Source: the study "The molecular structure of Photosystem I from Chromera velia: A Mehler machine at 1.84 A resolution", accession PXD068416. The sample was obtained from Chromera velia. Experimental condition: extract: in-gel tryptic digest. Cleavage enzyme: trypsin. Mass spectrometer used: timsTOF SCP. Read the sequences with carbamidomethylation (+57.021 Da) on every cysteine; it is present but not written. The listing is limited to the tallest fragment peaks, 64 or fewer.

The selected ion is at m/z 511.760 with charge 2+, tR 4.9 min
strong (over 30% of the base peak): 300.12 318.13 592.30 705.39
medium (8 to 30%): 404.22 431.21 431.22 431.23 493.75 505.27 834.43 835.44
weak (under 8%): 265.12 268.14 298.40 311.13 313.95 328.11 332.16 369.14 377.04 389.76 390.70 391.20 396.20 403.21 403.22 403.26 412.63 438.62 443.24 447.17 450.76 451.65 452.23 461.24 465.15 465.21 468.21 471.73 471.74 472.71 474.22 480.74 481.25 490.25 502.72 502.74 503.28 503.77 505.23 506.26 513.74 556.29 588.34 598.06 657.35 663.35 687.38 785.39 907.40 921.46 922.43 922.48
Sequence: TSELSTTQR (confidence 0.99)
PTMs: none | Formula: C40H71N13O18 | Share of listed intensity explained: 57% | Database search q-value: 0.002 | Protein: photosystem I (psaB, D9IXI4) | Neutral mass: 1021.505 Da | Peptide ends: one end was not made by the enzyme | Residues the ladder does not order: T7-R9
Ion assignments: 404.22 = y3, 505.27 = y4, 592.30 = y5, 705.39 = y6, 834.43 = y7, 921.46 = y8, 461.24 = y8 2+, 318.13 = b3, 431.22 = b4, 687.38 = y6-H2O, 452.23 = y8-H2O 2+, 300.12 = b3-H2O, 403.21 = a4